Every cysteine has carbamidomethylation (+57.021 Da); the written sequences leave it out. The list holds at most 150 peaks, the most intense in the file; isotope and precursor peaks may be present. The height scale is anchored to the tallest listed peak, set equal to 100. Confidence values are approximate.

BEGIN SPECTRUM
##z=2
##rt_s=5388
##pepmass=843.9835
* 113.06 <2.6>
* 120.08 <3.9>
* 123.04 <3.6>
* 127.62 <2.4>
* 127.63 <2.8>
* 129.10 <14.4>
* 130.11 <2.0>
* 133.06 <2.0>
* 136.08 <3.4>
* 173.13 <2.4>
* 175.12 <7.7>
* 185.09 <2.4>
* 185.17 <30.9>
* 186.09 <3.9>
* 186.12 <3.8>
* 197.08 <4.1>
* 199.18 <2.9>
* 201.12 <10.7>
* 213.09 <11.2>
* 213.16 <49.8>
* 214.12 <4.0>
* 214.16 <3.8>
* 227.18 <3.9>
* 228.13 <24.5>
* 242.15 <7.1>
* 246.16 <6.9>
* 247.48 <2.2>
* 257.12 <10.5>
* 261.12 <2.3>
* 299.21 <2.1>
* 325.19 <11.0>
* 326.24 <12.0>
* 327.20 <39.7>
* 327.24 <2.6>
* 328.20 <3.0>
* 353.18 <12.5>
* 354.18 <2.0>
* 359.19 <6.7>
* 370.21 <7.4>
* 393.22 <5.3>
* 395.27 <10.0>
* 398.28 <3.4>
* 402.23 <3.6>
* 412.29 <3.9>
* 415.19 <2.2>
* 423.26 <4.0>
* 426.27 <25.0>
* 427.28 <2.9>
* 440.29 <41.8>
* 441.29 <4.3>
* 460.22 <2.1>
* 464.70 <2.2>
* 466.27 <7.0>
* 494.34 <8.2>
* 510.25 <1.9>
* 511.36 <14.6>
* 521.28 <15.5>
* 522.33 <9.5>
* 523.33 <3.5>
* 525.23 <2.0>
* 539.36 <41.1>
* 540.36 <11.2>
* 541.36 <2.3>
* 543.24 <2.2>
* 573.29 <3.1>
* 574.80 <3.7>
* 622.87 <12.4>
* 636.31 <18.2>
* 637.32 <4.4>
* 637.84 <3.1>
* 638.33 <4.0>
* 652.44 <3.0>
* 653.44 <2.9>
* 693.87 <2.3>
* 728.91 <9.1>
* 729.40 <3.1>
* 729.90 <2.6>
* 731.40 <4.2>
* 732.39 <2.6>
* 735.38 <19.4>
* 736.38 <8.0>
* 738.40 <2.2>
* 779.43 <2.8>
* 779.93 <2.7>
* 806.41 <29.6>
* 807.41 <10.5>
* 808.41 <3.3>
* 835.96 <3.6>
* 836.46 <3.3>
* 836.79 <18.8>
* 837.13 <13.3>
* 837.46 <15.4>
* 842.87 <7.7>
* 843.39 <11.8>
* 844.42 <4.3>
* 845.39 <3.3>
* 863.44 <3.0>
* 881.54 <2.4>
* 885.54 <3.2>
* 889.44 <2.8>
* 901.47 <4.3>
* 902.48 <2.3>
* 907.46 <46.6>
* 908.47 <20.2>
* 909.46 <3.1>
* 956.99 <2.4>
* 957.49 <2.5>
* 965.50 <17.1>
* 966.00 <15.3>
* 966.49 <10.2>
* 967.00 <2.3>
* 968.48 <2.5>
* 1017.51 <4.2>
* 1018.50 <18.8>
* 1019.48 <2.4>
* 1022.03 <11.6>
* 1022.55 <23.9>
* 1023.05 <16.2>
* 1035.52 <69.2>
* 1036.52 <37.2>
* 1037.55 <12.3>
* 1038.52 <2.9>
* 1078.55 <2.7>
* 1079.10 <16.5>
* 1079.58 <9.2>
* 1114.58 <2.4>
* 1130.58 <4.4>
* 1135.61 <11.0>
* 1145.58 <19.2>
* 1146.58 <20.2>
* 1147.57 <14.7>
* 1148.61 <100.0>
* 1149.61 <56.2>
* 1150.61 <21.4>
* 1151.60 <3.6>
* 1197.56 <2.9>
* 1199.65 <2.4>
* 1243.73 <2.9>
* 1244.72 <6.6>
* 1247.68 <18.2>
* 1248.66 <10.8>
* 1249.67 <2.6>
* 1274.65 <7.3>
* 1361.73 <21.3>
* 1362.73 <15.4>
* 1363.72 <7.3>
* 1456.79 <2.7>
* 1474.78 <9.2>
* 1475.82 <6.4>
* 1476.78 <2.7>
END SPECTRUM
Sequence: IVLNVIQTAVDQFAR 99%
Modified residues: none
Formula: C76H127N21O22
Monoisotopic mass: 1685.9465 Da
Precursor mass error: +3.5 ppm
Explained intensity: 62%
Cleavages seen: 13 of 14
Source protein: A-kinase anchor protein 12 (Akap12, Q5QD51)
Measured neutral mass: 1685.952 Da
Order not fixed by the main ion series: I1-V2
Peak identities: 120.08 -> imm F | 175.12 -> y_1 | 185.17 -> a_2 | 186.12 -> NV-CO internal | 213.16 -> b_2 | 214.12 -> NV internal | 214.16 -> b_2 iso1 | 228.13 -> LN internal | 242.15 -> IQ internal | 246.16 -> y_2 | 326.24 -> b_3 | 327.20 -> VLN internal | 327.24 -> b_3 iso1 | 328.20 -> VLN internal iso1 | 393.22 -> y_3 | 412.29 -> a_4 | 423.26 -> b_4-NH3 | 426.27 -> VLNV internal | 427.28 -> VLNV internal iso1 | 440.29 -> b_4 | 441.29 -> b_4 iso1 | 511.36 -> a_5 | 521.28 -> y_4 | 522.33 -> b_5-NH3 | 523.33 -> b_5-NH3 iso1 | 539.36 -> b_5 | 540.36 -> b_5 iso1 | 541.36 -> b_5 iso2 | 574.80 -> y_10^2+ | 636.31 -> y_5 | 637.32 -> y_5 iso1 | 652.44 -> b_6 | 728.91 -> y_13-H2O^2+ | 729.40 -> y_13-H2O^2+ iso1 | 729.90 -> y_13-H2O^2+ iso2 | 735.38 -> y_6 | 736.38 -> y_6 iso1 | 806.41 -> y_7 | 807.41 -> y_7 iso1 | 808.41 -> y_7 iso2 | 881.54 -> b_8 | 907.46 -> y_8 | 908.47 -> y_8 iso1 | 909.46 -> y_8 iso2 | 1017.51 -> y_9-H2O | 1018.50 -> y_9-NH3 | 1035.52 -> y_9 | 1036.52 -> y_9 iso1 | 1130.58 -> y_10-H2O | 1148.61 -> y_10 | 1149.61 -> y_10 iso1 | 1150.61 -> y_10 iso2 | 1247.68 -> y_11 | 1361.73 -> y_12 | 1362.73 -> y_12 iso1 | 1363.72 -> y_12 iso2 | 1456.79 -> y_13-H2O

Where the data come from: Species: Rattus norvegicus. Recorded for this sample: strain: Sprague-Dawley; material: primary hippocampal neurons; extract: streptavidin pull-down of biotinylated proteins. Proteins were digested with trypsin. Fragmentation | HCD.